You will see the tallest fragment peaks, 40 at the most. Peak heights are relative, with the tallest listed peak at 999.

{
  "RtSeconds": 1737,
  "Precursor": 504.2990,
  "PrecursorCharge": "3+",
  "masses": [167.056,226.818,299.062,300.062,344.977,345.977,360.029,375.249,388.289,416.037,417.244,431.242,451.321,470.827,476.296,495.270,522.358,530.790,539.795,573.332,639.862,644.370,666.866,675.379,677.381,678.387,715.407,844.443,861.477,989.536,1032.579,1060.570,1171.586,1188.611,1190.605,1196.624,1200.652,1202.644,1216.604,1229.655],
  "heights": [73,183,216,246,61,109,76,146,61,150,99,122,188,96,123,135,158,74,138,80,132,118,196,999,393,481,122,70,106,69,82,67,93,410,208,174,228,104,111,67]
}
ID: (tmtpro)-REAAEQAK(tmtpro) [fairly high, 90%]
Modifications: a TMTpro tag on the N-terminus and a TMTpro tag on K8 | Monoisotopic mass: 1509.8760 Da | Precursor mass error: -0.6 ppm | Explained intensity: 21% | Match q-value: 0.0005 | Neutral mass: 1509.875 Da | Stretches of unproven order: R1-E5
Marked peaks: 451.321 y1 | 522.358 y2 | 861.477 b5 | 431.242 b5++ | 989.536 b6 | 495.270 b6++ | 1060.570 b7 | 530.790 b7++ | 573.332 b2-NH3 | 644.370 b3-NH3 | 715.407 b4-NH3 | 844.443 b5-NH3 | 1032.579 a7

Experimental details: Digestion of the proteins employed trypsin. The experiment used Orbitrap Fusion Lumos as its mass spectrometer.